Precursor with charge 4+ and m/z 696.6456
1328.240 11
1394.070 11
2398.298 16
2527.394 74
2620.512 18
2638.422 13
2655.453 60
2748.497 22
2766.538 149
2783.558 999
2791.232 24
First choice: KQKQNRPIPQWIRMKTGNKIRY [0.60]
Ion assignments: 1328.240 y(21)(2+), 2527.394 y(20), 2638.422 y(21)-17, 2655.453 y(21), 2783.558 parent

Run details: Taxon: Homo sapiens. Sample conditions: material: pleural effusion cells; clinical group: epithelioid malignant pleural mesothelioma; extract: HLA class I peptides (W6/32 immunoprecipitation). Protease digestion: not performed. Which instrument? Bruker Daltonics timsTOF series.